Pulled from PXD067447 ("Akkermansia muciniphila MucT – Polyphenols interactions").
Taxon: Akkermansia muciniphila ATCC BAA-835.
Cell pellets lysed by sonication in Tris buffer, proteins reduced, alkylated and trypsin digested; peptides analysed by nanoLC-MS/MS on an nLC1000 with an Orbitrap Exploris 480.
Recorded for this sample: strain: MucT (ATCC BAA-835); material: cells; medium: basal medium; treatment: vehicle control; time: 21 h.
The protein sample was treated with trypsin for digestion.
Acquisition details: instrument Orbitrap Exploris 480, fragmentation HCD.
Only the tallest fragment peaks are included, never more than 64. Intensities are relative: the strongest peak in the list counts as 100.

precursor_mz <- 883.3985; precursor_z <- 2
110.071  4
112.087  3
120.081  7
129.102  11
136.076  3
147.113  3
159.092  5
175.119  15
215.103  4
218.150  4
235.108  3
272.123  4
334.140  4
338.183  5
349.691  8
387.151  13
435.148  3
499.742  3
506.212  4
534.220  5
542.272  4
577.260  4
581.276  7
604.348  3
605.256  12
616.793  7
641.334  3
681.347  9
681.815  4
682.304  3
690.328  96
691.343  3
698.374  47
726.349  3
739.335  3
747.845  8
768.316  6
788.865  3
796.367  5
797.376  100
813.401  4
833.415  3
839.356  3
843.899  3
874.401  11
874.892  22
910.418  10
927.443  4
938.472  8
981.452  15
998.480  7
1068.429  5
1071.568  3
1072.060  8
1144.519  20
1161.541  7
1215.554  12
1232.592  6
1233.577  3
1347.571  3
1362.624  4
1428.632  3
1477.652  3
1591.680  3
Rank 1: GDVDFAYANDFGRYR
Reliability: confident, 99%
Modifications: none
Formula: C79H108N22O25
Matched intensity: 85%
Backbone bonds with an ion: 11 of 14
From protein: Twitching motility protein (Amuc_0165, B2ULW5)
Protein positions: 75-89
Residues the ladder does not order: G1-D2, F11-R13
Fragment annotation:
112.087: Imm-R-17
120.081: Imm-F
136.076: Imm-Y
175.119: y1
215.103: internal DV
235.108: internal AY
272.123: b3
334.140: internal DFA
338.183: y2
387.151: b4
499.742: y8^2
534.220: b5
577.260: a6
581.276: y9^2
605.256: b6
616.793: y10^2
681.347: y5-17
681.815: y11-17^2
690.328: y11^2
698.374: y5
739.335: y12-17^2
747.845: y12^2
768.316: b7
788.865: y13-17^2
796.367: y6-17
797.376: y13^2
813.401: y6
839.356: b8
874.401: precursor-18^2
874.892: precursor-17^2
910.418: y7-17
927.443: y7
981.452: y8-17
998.480: y8
1068.429: b10
1144.519: y9-17
1161.541: y9
1215.554: y10-17
1232.592: y10
1362.624: y11-17
1477.652: y12-17
1591.680: b14